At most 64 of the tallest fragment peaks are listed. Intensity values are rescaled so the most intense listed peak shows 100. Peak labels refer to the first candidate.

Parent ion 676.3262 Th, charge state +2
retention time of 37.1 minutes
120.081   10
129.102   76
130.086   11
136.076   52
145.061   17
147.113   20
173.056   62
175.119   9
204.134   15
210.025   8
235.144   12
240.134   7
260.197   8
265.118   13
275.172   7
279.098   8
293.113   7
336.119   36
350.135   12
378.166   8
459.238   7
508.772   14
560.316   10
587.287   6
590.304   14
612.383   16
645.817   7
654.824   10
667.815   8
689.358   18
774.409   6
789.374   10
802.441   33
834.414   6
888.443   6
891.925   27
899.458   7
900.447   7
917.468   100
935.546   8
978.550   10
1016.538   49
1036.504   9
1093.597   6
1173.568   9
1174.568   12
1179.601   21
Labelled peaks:
ion	m/z
y1	147.11
y2	204.13
y3	275.17
y5	560.32
y6	689.36
y7	802.44
y8	917.47
y8²⁺	459.24
y9	1016.54
y9²⁺	508.77
y10	1179.60
y10²⁺	590.30
b1	173.06
b2	336.12
y1-H2O	129.10
y1-NH3	130.09
y8-H2O	899.46
y8-NH3	900.45
a1	145.06
p-NH3²⁺	667.82
YVD internal	378.17
Y immonium	136.08
Shortlist:
1. (carb)-EYVDLEREAGK (0.99)
Molecular formula: C57H90N16O22
Monoisotopic mass: 1350.6416 Da
Precursor error: -2.7 ppm
Bonds covered: 9 of 10
Source protein: Core-binding factor subunit beta (CBFB, Q13951)
Position in protein: 84-94
Neutral mass: 1350.638 Da

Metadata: Origin (species): Homo sapiens. Sample details: clinical group: histologically normal; time: adult; material: natural killer cells; extract: basic reversed-phase peptide fractionation; method: basic reversed-phase fractionation, LTQ Orbitrap Elite; fraction: 02. The enzyme used for digestion was trypsin. The method of fragmentation was HCD.